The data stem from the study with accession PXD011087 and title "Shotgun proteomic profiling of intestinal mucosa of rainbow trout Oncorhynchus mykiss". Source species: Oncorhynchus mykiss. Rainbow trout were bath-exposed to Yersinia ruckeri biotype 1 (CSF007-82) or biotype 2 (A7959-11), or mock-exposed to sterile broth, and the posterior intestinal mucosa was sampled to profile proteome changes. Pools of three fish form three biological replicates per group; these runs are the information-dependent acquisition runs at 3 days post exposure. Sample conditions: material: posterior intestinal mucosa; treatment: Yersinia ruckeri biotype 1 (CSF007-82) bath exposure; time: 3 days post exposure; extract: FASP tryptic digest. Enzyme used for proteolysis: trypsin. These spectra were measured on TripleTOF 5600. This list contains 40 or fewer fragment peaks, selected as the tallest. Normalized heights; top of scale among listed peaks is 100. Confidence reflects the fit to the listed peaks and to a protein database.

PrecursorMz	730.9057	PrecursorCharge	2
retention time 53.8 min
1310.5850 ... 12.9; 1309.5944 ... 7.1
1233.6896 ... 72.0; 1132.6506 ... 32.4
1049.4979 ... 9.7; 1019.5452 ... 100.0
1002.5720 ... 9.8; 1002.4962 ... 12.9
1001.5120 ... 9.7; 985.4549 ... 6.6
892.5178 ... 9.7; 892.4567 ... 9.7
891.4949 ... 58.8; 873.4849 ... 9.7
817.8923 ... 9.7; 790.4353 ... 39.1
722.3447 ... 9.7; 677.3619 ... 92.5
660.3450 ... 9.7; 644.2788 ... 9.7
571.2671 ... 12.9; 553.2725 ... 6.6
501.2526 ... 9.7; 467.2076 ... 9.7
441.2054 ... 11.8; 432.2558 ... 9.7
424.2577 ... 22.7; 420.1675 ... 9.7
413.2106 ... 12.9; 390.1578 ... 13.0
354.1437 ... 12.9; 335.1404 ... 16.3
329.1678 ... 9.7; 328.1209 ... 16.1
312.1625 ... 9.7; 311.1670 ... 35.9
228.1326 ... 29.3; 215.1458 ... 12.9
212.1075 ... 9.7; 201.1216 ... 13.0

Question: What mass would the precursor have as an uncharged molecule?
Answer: By the relation M = (m/z − 1.00728) × 2, M is 1459.797 Da.

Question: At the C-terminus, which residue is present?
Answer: R, arginine.

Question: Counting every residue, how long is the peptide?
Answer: The peptide is 14 residues long.

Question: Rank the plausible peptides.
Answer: NITIQTISGTGSLR, 99%

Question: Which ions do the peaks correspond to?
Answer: 228.1326 (b2), 311.1670 (b3-H2O), 424.2577 (b4-H2O), 432.2558 (y4), 677.3619 (y7), 790.4353 (y8), 873.4849 (y9-H2O), 891.4949 (y9), 1019.5452 (y10), 1132.6506 (y11), 1233.6896 (y12)

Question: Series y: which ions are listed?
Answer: y4, y7, y8, y9, y10, y11 and y12.

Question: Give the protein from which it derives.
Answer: Aspartate aminotransferase (GSONMT00076252001, A0A060VSY8), residues 123 to 136.

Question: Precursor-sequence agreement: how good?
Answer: From the calculated m/z, 730.9070, an error of -1.8 ppm follows.

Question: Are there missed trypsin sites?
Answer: It has none.